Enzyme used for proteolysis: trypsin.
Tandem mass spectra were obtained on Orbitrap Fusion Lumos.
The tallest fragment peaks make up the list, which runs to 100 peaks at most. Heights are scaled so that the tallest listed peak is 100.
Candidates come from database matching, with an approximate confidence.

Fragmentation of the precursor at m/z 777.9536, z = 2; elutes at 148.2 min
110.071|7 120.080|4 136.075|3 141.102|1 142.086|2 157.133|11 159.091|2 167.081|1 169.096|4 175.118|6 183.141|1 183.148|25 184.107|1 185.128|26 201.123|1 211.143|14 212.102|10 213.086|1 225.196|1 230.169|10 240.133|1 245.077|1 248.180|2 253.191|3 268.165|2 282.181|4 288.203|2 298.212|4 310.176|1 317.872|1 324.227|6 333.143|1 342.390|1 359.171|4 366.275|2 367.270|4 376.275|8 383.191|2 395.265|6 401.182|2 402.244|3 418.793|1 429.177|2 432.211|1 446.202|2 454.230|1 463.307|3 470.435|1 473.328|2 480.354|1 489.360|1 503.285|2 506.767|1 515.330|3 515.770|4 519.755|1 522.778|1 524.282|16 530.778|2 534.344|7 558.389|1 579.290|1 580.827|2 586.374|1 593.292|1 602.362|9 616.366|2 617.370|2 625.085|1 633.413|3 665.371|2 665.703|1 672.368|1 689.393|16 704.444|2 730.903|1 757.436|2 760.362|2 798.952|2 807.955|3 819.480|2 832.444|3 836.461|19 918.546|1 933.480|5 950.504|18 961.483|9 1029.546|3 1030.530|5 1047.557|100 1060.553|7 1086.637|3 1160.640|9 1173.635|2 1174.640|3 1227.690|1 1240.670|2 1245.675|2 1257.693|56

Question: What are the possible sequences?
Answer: IALPLPNFSSLNLR
Probability: 0.99

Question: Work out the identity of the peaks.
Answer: 175.118 y1, 288.203 y2, 402.244 y3, 515.330 y4, 602.362 y5, 689.393 y6, 836.461 y7, 950.504 y8, 1047.557 y9, 524.282 y9^2+, 1160.640 y10, 580.827 y10^2+, 1257.693 y11, 185.128 b2, 298.212 b3, 395.265 b4, 672.368 y6-17, 933.480 y8-17, 1029.546 y9-18, 1030.530 y9-17, 515.770 y9-17^2+, 1240.670 y11-17, 157.133 a2, 367.270 a4, 183.148 internal LP-28, 184.107 internal PN-28, 201.123 internal SL, 211.143 internal LP, 212.102 internal PN, 282.181 internal ALP, 324.227 internal LPL, 359.171 internal PNF, 446.202 internal PNFS, 120.080 immonium F